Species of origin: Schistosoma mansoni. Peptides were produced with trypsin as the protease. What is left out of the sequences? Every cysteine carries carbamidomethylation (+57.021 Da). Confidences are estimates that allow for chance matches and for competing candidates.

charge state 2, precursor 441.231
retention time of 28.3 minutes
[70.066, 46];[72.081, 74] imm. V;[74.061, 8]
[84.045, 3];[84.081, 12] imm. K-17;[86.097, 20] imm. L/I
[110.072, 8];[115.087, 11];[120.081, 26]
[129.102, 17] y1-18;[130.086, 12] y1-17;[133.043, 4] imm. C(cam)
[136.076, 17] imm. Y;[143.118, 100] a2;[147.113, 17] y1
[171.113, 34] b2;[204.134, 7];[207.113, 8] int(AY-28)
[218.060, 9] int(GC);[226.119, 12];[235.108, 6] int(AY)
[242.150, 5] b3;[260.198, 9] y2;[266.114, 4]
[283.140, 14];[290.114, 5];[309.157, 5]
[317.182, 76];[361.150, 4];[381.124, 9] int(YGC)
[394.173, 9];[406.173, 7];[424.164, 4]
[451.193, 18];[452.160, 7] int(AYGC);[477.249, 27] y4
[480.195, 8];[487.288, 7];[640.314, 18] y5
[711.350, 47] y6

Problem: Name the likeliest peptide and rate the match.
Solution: AVAYGCIK
Estimated probability: 99%

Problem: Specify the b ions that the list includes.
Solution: b2 and b3.

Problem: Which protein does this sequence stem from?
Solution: arginine--tRNA ligase (A0A3Q0KM63), residues 300 to 307.